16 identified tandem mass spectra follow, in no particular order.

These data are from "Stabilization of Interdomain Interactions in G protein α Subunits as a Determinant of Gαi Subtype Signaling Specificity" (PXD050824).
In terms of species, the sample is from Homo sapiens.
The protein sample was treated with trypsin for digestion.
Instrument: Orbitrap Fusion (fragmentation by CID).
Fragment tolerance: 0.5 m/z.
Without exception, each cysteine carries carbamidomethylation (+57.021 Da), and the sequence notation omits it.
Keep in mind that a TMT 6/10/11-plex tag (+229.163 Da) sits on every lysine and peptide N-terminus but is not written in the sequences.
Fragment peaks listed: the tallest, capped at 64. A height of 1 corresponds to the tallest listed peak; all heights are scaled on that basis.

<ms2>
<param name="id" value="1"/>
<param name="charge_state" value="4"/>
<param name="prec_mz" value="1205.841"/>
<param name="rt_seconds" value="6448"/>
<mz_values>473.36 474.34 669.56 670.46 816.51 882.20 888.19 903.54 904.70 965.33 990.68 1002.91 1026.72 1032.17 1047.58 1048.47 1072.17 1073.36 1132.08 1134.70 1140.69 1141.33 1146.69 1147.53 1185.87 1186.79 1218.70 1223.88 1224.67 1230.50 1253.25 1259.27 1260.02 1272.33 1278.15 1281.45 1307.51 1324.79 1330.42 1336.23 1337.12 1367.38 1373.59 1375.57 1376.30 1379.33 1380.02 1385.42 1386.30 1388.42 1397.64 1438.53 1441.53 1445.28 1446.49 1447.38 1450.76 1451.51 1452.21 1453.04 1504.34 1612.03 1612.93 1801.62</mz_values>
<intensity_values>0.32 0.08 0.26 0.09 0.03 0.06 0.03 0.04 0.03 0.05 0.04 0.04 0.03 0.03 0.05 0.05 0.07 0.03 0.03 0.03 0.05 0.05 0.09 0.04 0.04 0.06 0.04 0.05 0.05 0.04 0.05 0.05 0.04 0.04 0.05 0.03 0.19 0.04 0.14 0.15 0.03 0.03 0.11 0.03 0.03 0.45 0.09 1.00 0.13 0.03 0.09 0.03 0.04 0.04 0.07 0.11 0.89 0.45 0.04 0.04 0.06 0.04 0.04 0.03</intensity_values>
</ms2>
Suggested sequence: QKPATETSMNTASHSLCEQTMVNSENTYSSGSSFPVPK
Confidence in the match: 0.90
Identified fragments:
ion	m/z
y2	473.36
y2 iso1	474.34
y4	669.56
y4 iso1	670.46
y5	816.51
y7	990.68
y8	1047.58
y9	1134.70
b27^3+	1146.69
y34-H2O^3+	1307.51
b22^2+	1446.49

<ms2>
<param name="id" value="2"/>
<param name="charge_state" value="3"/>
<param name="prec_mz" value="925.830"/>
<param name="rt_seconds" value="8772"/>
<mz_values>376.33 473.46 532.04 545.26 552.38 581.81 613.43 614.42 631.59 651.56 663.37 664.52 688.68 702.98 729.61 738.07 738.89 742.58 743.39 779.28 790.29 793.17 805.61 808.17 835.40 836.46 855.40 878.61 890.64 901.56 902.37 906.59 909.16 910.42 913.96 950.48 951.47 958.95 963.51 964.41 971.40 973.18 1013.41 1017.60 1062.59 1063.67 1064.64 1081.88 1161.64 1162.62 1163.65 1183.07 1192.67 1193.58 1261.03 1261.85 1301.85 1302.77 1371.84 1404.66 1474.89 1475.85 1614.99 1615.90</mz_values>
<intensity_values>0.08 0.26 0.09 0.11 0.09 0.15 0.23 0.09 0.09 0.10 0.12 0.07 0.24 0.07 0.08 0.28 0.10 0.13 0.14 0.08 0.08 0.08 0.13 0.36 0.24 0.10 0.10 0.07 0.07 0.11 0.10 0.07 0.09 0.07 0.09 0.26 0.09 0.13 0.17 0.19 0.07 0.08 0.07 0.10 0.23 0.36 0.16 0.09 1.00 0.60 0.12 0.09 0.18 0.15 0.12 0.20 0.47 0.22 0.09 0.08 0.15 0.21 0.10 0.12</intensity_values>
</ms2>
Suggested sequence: NNIDSIFEVGGVPYSVLEPVLER
Confidence in the match: 0.90
Identified fragments:
ion	m/z
y5	613.43
y5 iso1	614.42
b9^2+	631.59
y11^2+	651.56
b11^2+	688.68
b12^2+	738.07
y6	742.58
b17^2+	1017.60
b9	1261.85
y11	1301.85
y11 iso1	1302.77
b12	1474.89

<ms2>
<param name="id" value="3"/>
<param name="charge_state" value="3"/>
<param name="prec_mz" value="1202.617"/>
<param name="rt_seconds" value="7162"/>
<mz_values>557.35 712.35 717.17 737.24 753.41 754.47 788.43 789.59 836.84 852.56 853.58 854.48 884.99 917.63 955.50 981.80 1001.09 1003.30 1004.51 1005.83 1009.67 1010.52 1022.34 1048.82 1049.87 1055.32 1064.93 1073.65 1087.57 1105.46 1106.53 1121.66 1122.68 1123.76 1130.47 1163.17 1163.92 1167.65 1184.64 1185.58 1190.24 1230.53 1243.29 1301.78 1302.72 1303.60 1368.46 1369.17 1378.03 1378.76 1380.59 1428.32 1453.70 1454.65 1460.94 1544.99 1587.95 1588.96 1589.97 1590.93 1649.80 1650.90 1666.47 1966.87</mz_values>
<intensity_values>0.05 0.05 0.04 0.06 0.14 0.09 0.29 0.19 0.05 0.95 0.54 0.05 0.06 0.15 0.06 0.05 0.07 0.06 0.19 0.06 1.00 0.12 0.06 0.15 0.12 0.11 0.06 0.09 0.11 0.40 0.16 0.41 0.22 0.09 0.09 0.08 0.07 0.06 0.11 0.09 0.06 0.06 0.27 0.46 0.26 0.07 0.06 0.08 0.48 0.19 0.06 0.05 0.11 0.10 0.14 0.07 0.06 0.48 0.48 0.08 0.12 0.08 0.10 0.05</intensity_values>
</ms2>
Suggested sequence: TPEPVVPTAPELQPSTSTDQPVTSEPTSQVTR
Confidence in the match: 0.90
Identified fragments:
ion	m/z
b3	557.35
b5	753.41
b5 iso1	754.47
y7	788.43
y7 iso1	789.59
b6	852.56
b6 iso1	853.58
y8 or y17^2+	917.63
y9	1004.51
y19^2+	1009.67
y20^2+	1073.65
y10-H2O	1087.57
y10	1105.46
y10 iso1	1106.53
b9	1121.66
b9 iso1	1122.68
y21^2+	1130.47
y23^2+	1243.29
y12 or b23^2+	1301.78
y26^2+	1378.03
b12	1460.94
y14	1544.99
b13	1588.96

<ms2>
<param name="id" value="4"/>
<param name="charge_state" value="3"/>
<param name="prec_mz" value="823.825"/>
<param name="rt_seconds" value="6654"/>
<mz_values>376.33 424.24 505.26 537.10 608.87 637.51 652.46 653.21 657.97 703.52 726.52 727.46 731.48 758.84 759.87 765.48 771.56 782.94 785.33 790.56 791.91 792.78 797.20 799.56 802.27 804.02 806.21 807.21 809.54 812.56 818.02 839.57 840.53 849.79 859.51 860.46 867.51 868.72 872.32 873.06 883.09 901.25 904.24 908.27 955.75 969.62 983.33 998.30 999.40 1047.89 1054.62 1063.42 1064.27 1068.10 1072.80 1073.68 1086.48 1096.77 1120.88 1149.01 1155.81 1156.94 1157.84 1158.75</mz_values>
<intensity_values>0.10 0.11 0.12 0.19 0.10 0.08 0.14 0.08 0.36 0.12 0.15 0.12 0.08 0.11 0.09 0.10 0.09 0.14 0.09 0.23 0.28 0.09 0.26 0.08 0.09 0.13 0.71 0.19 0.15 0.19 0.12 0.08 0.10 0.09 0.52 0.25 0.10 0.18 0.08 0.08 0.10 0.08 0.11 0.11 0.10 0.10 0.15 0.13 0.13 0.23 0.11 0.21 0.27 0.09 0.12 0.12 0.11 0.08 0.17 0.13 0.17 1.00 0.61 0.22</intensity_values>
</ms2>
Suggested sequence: IIQAAINSDGGQPEIKK
Confidence in the match: 0.99
Identified fragments:
ion	m/z
y1	376.33
y5^2+	537.10
b4-H2O	637.51
y8^2+	657.97
b5	726.52
y10^2+	758.84
b14^2+	812.56
p-H2O^3+	818.02
b6	839.57
y13^2+	908.27
b16^2+	1047.89
y16^2+	1064.27
y5	1072.80

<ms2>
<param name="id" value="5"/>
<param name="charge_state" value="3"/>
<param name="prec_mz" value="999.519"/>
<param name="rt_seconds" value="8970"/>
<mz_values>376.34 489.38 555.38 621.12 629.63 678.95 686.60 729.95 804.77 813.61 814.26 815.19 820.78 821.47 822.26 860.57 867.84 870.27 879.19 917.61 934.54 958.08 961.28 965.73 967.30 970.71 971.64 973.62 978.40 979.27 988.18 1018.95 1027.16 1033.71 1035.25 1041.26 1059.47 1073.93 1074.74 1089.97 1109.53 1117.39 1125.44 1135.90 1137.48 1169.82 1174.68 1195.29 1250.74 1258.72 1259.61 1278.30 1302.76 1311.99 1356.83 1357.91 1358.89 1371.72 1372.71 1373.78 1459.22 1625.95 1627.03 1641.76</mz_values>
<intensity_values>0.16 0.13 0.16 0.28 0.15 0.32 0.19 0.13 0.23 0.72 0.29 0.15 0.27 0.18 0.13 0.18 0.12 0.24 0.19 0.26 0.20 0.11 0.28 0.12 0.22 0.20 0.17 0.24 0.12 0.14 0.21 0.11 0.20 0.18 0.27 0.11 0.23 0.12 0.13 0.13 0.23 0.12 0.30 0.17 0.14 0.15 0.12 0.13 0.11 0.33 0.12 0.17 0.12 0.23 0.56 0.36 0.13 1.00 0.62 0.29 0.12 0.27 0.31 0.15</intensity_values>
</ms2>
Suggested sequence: MCLDQYSMLPATPWGVWEIIK
Confidence in the match: 0.90
Identified fragments:
ion	m/z
y1	376.34
y2	489.38
y9^2+	678.95
y12^2+	813.61
y13^2+	870.27
y5	917.61
y15^2+	979.27
b7-H2O	1109.53
b8	1258.72
b8 iso1	1259.61
y9	1356.83
y9 iso1	1357.91
b9	1371.72
b9 iso1	1372.71
y12	1625.95
y12 iso1	1627.03

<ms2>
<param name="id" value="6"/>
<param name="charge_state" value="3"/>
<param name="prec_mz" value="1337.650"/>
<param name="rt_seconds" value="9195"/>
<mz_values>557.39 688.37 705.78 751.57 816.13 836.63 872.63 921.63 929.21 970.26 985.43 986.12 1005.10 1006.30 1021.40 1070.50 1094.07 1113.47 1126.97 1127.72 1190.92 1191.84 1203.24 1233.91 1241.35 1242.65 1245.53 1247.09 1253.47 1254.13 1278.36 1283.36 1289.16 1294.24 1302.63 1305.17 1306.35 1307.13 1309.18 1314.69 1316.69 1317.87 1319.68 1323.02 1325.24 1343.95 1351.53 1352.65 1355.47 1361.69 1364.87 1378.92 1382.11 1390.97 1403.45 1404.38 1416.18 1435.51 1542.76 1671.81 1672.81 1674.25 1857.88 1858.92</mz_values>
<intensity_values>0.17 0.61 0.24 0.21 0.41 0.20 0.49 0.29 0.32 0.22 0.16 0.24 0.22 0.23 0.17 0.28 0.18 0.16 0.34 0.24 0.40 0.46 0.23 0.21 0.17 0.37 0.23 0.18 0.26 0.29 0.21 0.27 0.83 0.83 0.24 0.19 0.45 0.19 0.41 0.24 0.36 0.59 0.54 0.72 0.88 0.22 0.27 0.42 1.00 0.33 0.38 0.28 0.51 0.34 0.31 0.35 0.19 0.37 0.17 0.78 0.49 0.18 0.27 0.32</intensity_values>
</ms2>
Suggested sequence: EGGSGAPEQAECVELLLALGEPAEELCEEFLAHAR
Confidence in the match: 0.90
Identified fragments:
ion	m/z
b10^2+	557.39
b6	688.37
y14^2+	836.63
b17^2+	985.43
y17^2+	986.12
y18^2+ or b18^2+	1021.40
b10	1113.47
y21^2+	1190.92
b11	1242.65
y10	1245.53
y23^2+	1305.17
y14	1671.81
y14 iso1	1672.81
y16	1857.88
y16 iso1	1858.92

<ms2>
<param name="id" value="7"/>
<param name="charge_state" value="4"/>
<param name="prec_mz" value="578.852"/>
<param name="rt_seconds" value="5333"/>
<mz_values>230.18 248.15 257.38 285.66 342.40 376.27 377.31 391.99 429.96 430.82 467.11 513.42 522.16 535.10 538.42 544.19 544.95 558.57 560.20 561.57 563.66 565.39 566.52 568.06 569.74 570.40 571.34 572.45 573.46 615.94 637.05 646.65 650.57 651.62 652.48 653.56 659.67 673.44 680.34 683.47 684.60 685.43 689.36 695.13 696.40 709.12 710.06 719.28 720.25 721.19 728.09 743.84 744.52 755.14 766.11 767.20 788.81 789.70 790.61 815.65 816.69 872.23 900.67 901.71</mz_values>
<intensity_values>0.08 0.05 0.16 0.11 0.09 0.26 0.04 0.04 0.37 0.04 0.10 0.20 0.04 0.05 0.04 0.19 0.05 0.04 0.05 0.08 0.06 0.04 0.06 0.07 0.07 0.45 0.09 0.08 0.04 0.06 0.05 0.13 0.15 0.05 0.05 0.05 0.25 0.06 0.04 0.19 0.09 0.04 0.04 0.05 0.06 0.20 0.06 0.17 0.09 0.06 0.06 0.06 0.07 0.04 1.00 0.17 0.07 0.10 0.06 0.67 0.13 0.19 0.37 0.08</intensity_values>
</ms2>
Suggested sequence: SLAKPSTSSVNVLGHK
Confidence in the match: 0.99
Identified fragments:
ion	m/z
y2^2+	257.38
y3^2+	285.66
y4^2+	342.40
y1	376.27
y1 iso1	377.31
b4^2+	429.96
y2	513.42
y3	570.40
y3 iso1	571.34
b8^2+	615.94
b15^3+	646.65
b9-H2O^2+	650.57
b9^2+	659.67
y4	683.47
y4 iso1	684.60
b10^2+	709.12
y12^2+	728.09
b11^2+	766.11
b12^2+	815.65
b13^2+	872.23
b14^2+	900.67

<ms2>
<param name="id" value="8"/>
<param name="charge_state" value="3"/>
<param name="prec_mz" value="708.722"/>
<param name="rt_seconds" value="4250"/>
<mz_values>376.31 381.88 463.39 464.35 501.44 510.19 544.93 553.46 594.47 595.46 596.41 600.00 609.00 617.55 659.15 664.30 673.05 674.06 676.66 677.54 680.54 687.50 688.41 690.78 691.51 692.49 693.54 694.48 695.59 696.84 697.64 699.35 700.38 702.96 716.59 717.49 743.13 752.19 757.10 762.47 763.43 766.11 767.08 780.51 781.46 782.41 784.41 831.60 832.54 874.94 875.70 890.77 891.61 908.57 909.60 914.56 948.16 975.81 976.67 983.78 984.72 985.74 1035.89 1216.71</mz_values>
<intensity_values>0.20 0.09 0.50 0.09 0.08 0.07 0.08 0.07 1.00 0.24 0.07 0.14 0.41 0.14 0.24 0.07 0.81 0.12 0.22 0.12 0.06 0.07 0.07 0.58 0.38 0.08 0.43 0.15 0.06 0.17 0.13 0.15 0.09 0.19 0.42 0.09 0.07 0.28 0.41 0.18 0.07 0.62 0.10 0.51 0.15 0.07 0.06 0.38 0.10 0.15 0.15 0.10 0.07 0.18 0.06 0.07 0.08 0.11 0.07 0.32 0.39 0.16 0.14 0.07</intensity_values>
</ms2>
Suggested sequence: REGTQLSSQQSVMSK
Confidence in the match: 0.99
Identified fragments:
ion	m/z
y1	376.31
y2	463.39
y2 iso1	464.35
b7^2+	501.44
b8^2+	544.93
y8-H2O^2+	553.46
y3	594.47
y3 iso1	595.46
b9-H2O^2+	600.00
b9^2+	609.00
b10^2+	673.05
y4	693.54
y4 iso1	694.48
p-H2O^3+	702.96
b11^2+	716.59
b12-H2O^2+	757.10
y5-H2O	762.47
y5-H2O iso1	763.43
b12^2+	766.11
y5	780.51
y5 iso1	781.46
b5-NH3	784.41
b13^2+	831.60
b14^2+	874.94
y6	908.57
y6 iso1	909.60
b6	914.56
b9	1216.71

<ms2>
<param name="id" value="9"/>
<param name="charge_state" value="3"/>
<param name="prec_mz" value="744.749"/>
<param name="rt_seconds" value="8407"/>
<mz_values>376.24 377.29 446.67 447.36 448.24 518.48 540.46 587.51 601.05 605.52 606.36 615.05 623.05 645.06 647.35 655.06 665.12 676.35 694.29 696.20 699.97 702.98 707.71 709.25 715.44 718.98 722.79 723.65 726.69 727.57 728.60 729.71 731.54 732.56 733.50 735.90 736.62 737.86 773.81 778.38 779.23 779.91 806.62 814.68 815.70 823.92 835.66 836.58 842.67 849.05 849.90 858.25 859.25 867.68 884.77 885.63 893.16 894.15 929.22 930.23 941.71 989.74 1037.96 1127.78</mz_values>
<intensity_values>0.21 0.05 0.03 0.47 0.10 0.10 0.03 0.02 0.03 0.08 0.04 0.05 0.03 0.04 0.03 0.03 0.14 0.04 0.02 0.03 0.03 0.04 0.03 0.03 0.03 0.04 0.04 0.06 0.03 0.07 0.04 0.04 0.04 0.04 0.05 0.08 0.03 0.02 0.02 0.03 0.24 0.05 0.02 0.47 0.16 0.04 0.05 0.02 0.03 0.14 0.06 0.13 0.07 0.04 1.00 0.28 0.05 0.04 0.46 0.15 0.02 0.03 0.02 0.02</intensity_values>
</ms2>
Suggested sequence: ICQADIVEAVDIASAAK
Confidence in the match: 0.90
Identified fragments:
ion	m/z
y1	376.24
y1 iso1	377.29
y2	447.36
y2 iso1	448.24
y3	518.48
y4	605.52
b10^2+	665.12
y5	676.35
b12^2+	779.23
b13^2+	814.68
b14-H2O^2+	849.05
b14^2+	858.25
b15-H2O^2+	884.77
b16^2+	929.22

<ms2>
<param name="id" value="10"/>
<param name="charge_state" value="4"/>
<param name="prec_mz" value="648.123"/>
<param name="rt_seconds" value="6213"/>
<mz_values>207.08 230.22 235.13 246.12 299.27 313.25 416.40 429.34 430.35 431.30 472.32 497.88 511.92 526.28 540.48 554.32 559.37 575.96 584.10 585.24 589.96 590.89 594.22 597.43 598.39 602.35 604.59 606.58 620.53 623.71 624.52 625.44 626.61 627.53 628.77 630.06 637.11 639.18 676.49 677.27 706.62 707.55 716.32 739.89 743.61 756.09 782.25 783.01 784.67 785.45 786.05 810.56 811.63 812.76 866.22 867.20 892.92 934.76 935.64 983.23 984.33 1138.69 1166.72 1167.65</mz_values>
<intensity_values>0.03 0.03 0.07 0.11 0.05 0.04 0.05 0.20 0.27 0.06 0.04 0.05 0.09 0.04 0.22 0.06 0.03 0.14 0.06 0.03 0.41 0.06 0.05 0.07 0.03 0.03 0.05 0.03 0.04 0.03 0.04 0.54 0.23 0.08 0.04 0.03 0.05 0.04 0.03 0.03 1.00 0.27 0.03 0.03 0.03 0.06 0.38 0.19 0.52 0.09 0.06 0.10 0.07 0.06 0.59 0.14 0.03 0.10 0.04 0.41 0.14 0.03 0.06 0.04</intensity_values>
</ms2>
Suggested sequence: AQPVPHYGVPFKPQIPEAR
Confidence in the match: 0.99
Identified fragments:
ion	m/z
y2	246.12
b2	429.34
b6^2+	430.35
y4	472.32
b7^2+	511.92
b3	526.28
b8^2+	540.48
b9^2+	589.96
b4	625.44
b4 iso1	626.61
y10^2+	706.62
y11^2+	756.09
b17^3+	782.25
y12^2+	784.67
y7	810.56
y13^2+	866.22
y14^2+	934.76
y15^2+	983.23

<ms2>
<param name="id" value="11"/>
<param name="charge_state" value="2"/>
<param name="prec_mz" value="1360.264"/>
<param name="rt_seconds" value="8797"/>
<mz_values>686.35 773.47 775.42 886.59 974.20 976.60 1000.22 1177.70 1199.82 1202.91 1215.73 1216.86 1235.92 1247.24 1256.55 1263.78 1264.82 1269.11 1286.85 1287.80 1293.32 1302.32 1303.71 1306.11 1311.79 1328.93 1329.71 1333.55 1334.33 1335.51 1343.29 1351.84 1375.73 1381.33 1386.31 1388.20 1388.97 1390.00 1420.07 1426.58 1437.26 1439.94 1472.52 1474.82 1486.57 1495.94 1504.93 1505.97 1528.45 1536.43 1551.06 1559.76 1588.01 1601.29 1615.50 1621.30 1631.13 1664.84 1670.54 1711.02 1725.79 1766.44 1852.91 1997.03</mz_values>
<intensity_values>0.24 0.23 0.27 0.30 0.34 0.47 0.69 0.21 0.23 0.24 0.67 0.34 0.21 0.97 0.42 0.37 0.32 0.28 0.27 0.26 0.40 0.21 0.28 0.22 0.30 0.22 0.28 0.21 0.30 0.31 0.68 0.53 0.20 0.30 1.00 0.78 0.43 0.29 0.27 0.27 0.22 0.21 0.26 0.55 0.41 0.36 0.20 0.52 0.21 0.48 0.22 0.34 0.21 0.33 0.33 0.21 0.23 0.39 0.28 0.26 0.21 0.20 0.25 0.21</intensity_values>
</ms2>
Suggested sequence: QQLSSLITDLQSSISNLSQAK
Confidence in the match: 0.90
Identified fragments:
ion	m/z
b4	686.35
b5	773.47
y5	775.42
b6	886.59
y16^2+	974.20
y7	976.60
b9	1215.73
b9 iso1	1216.86
y10	1263.78
y10 iso1	1264.82
b10	1328.93
b11-NH3	1439.94
y12	1504.93
b13	1631.13

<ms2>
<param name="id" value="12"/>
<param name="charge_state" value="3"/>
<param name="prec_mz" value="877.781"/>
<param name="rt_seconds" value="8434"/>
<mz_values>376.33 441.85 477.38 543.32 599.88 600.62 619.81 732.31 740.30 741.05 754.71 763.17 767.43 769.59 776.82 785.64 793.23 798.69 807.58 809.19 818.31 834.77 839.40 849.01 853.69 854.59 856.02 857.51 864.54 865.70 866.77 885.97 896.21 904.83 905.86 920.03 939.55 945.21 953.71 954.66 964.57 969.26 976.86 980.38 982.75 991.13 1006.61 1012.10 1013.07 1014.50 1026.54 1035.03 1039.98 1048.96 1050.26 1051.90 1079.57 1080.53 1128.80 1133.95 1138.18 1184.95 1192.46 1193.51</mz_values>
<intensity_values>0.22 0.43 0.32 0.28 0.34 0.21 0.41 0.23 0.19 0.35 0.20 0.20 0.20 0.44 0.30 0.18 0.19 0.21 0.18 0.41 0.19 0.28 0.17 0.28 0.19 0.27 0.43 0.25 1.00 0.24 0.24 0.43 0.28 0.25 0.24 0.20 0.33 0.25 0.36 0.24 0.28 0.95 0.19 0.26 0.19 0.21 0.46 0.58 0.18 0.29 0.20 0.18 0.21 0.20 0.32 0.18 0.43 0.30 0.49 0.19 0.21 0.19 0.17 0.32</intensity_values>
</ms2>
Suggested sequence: LISPELANMIQIDSSEFSDHR
Confidence in the match: 0.90
Identified fragments:
ion	m/z
b3	543.32
b5	769.59
b12^2+	776.82
b13^2+	834.77
b7	953.71
b7 iso1	954.66
y8	964.57
y9	1079.57
y9 iso1	1080.53
y10	1192.46

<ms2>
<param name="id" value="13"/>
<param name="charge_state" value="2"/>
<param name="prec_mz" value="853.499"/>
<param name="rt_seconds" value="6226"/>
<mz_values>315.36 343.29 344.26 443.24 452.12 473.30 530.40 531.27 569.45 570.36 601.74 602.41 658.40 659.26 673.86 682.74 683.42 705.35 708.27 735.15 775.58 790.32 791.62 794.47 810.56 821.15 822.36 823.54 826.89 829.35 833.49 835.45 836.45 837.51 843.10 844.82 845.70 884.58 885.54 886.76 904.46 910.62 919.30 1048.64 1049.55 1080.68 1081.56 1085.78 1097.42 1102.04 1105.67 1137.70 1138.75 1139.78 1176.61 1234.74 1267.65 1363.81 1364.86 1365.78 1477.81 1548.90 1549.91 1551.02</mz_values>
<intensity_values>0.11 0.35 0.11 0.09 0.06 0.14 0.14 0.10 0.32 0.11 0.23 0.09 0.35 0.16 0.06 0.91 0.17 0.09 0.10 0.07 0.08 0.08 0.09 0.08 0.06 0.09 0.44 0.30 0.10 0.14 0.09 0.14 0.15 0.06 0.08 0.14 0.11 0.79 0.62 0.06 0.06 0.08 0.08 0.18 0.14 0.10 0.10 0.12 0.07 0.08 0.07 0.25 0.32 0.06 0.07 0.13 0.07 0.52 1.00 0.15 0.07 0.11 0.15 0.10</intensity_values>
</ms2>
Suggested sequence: LPEGPVPEGAGPK
Confidence in the match: 0.99
Identified fragments:
ion	m/z
a1	315.36
b1	343.29
y2	473.30
y3	530.40
b3 or y10^2+	569.45
y5	658.40
y5 iso1	659.26
y12^2+	682.74
b5-H2O	705.35
b6	822.36
b6 iso1	823.54
p-H2O^2+	844.82
y7	884.58
b8	1048.64
b8 iso1	1049.55
y9	1080.68
b9	1105.67
y10	1137.70
b10	1176.61
y12	1363.81

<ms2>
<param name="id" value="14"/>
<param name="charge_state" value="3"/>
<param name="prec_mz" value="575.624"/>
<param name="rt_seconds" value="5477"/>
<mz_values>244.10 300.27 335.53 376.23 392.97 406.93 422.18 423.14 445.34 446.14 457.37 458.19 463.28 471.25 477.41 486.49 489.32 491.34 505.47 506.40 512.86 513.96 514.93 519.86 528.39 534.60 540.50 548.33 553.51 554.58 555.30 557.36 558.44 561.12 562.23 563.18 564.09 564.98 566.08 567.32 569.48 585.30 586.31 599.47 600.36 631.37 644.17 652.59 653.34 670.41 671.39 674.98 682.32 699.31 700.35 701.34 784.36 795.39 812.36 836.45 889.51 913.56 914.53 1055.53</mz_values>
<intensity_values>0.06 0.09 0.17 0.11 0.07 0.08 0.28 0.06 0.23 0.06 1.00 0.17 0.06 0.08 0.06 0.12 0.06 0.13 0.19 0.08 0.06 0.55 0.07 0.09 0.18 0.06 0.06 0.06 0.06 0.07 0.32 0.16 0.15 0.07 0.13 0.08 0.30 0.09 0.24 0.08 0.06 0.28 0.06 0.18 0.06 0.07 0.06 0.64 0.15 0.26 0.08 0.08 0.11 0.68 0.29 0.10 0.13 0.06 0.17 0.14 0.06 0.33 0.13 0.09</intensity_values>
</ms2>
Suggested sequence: QQIANELNYSCR
Confidence in the match: 0.99
Identified fragments:
ion	m/z
y6^2+	406.93
y3	422.18
y3 iso1	423.14
b6^2+	457.37
y7^2+	471.25
b7^2+	513.96
y8^2+	528.39
y9^2+	564.09
y4	585.30
y4 iso1	586.31
b3	599.47
b3 iso1	600.36
b9^2+	652.59
b4-NH3	653.34
b4	670.41
b4 iso1	671.39
y5-NH3	682.32
y5	699.31
y5 iso1	700.35
b5	784.36
y6-NH3	795.39
y6	812.36
b6	913.56
b6 iso1	914.53
y8	1055.53

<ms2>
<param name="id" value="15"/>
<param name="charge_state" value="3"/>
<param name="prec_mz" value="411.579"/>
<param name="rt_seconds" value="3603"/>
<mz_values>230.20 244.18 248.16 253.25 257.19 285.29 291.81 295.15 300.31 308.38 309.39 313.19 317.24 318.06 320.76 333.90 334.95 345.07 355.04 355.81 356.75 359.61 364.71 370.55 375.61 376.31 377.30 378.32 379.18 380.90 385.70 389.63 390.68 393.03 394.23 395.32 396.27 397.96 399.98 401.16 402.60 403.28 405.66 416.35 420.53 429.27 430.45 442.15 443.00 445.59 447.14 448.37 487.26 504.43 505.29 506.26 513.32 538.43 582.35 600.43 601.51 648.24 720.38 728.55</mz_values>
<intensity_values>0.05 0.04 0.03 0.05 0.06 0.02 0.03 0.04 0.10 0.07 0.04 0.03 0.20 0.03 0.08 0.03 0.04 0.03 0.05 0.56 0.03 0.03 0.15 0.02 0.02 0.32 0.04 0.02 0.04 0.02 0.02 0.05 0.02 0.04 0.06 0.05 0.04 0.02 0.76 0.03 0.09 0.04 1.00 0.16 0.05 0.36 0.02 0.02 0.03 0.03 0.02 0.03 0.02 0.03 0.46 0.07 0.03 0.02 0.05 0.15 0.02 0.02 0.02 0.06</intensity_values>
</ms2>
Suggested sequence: SVPSQEK
Confidence in the match: 0.99
Identified fragments:
ion	m/z
b1	317.24
b5-H2O^2+	355.81
b5^2+	364.71
y1	376.31
y1 iso1	377.30
p-H2O^3+	405.66
b2	416.35
b6^2+	429.27
y2	505.29
y2 iso1	506.26
b3	513.32
b4	600.43
b4 iso1	601.51
y4	720.38
b5	728.55

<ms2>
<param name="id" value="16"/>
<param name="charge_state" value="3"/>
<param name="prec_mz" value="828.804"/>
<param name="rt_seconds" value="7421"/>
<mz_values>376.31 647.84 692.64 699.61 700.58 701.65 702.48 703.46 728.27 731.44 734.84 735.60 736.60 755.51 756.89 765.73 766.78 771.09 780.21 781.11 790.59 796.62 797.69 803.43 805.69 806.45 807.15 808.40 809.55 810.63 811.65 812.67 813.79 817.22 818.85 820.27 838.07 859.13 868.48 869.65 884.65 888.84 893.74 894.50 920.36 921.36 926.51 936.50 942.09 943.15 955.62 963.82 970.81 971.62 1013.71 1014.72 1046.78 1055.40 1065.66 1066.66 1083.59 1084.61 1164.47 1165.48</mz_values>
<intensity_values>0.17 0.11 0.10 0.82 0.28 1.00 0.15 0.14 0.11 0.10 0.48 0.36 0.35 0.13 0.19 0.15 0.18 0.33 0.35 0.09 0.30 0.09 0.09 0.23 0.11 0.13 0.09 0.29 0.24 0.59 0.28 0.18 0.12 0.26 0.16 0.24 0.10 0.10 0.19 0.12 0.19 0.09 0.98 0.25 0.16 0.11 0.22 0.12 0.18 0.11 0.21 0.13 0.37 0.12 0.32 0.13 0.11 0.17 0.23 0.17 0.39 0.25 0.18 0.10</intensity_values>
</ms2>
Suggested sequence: YSFGALSQPGPHSVQPLLK
Confidence in the match: 0.99
Identified fragments:
ion	m/z
y1	376.31
y4	699.61
y4 iso1	700.58
y11^2+	701.65
b5	755.51
y12^2+	765.73
b13-H2O^2+	771.09
b13^2+	780.21
b6	868.48
b6 iso1	869.65
b15^2+	893.74
y6	926.51
b16^2+	942.09
b7	955.62
y7	1013.71
y7 iso1	1014.72
b18^2+	1055.40
b8-H2O	1065.66
b8-H2O iso1	1066.66
b8	1083.59
b8 iso1	1084.61